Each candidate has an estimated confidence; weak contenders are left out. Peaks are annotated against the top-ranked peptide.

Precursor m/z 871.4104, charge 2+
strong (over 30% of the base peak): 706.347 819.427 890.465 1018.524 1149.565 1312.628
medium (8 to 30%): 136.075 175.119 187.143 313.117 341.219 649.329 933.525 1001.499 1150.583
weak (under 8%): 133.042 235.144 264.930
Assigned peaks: 706.347 y7; 890.465 y9; 819.427 y8; 1149.565 y11; 1018.524 y10; 1312.628 y12; 136.075 immonium Y; 649.329 y6; 1001.499 y10-NH3; 175.119 y1
Top candidate: VGDGTYMQALGGSTQTR
Certainty: 99%
Elemental formula: C71H116N22O27S; Calculated monoisotopic mass: 1740.8101 Da; Precursor mass error: -2.2 ppm; Explained intensity: 83%

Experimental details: Taxon: Glycine max. Sample details: material: leaf; setting: growth chamber, vermiculite; time: 28 days after planting. Peptides were produced with trypsin as the protease. Instrument: Q Exactive HF.